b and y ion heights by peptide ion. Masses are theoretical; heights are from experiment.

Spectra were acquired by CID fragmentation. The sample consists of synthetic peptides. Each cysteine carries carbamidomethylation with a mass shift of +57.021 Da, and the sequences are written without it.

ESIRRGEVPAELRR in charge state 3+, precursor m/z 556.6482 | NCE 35
166.114 -- 1 = y2^2+ / 175.119 -- 17 = y1 / 217.082 -- 1 = b2 / 222.656 -- 2 = y3^2+ / 287.177 -- 1 = y4^2+ /
321.688 -- 2 = b5^2+ / 330.166 -- 1 = b3 / 331.220 -- 1 = y2 / 350.198 -- 3 = b6^2+ / 371.222 -- 5 = y6^2+ /
414.720 -- 33 = b7^2+ / 420.756 -- 15 = y7^2+ / 444.304 -- 6 = y3 / 464.254 -- 13 = b8^2+ / 485.277 -- 4 = y8^2+ /
486.267 -- 3 = b4 / 513.788 -- 33 = y9^2+ / 548.299 -- 10 = b10^2+ / 573.347 -- 7 = y4 / 591.839 -- 2 = y10^2+ /
612.820 -- 26 = b11^2+ / 642.368 -- 1 = b5 / 644.384 -- 7 = y5 / 669.362 -- 10 = b12^2+ / 669.889 -- 10 = y11^2+ /
699.390 -- 6 = b6 / 726.431 -- 60 = y12^2+ / 741.437 -- 9 = y6 / 747.413 -- 100 = b13^2+ / 828.432 -- 3 = b7 /
840.505 -- 4 = y7 / 927.501 -- 2 = b8 / 969.548 -- 1 = y8 / 1026.569 -- 1 = y9 / 1095.591 -- 1 = b10 /
1182.670 -- 1 = y10 / 1224.633 -- 1 = b11 / 1337.717 -- 1 = b12 / 1338.771 -- 1 = y11

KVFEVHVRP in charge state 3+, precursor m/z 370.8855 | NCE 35
116.071 -- 5 = y1 / 186.124 -- 1 = y3^2+ / 188.123 -- 1 = b3^2+ / 228.171 -- 6 = b2 / 254.653 -- 25 = y4^2+ /
272.172 -- 10 = y2 / 302.179 -- 2 = b5^2+ / 304.187 -- 95 = y5^2+ / 368.709 -- 1 = y6^2+ / 371.240 -- 5 = y3 /
375.239 -- 1 = b3 / 420.242 -- 4 = b7^2+ / 442.243 -- 81 = y7^2+ / 491.777 -- 100 = y8^2+ / 498.293 -- 30 = b8^2+ /
504.282 -- 14 = b4 / 508.299 -- 14 = y4 / 603.350 -- 4 = b5 / 607.367 -- 5 = y5 / 736.410 -- 5 = y6 /
740.409 -- 1 = b6

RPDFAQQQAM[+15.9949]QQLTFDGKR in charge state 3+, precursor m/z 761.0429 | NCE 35
238.135 -- 1 = y4^2+ / 254.161 -- 7 = b2 / 294.150 -- 1 = b5^2+ / 303.214 -- 3 = y2 / 311.669 -- 5 = y5^2+ /
358.180 -- 9 = b6^2+ / 360.235 -- 43 = y3 / 362.193 -- 3 = y6^2+ / 369.188 -- 19 = b3 / 418.735 -- 6 = y7^2+ /
422.209 -- 9 = b7^2+ / 475.262 -- 16 = y4 / 486.238 -- 15 = b8^2+ / 516.257 -- 15 = b4 / 521.757 -- 36 = b9^2+ /
546.793 -- 7 = y9^2+ / 587.294 -- 26 = b5 / 595.275 -- 18 = b10^2+ / 620.311 -- 18 = y10^2+ / 622.331 -- 32 = y5 /
655.830 -- 19 = y11^2+ / 659.304 -- 19 = b11^2+ / 715.352 -- 50 = b6 / 723.333 -- 100 = b12^2+ / 723.378 -- 100 = y6 /
779.875 -- 23 = b13^2+ / 783.888 -- 5 = y13^2+ / 830.399 -- 13 = b14^2+ / 836.462 -- 65 = y7 / 843.411 -- 28 = b7 /
883.436 -- 8 = y15^2+ / 903.933 -- 6 = b15^2+ / 956.970 -- 50 = y16^2+ / 961.447 -- 16 = b16^2+ / 964.521 -- 34 = y8 /
971.469 -- 38 = b8 / 989.957 -- 3 = b17^2+ / 1014.484 -- 40 = y17^2+ / 1042.506 -- 26 = b9 / 1054.005 -- 5 = b18^2+ /
1063.010 -- 12 = y18^2+ / 1092.580 -- 25 = y9 / 1189.542 -- 17 = b10 / 1239.615 -- 15 = y10 / 1310.652 -- 9 = y11 /
1317.600 -- 6 = b11 / 1438.711 -- 2 = y12 / 1445.659 -- 4 = b12 / 1558.743 -- 2 = b13 / 1659.791 -- 1 = b14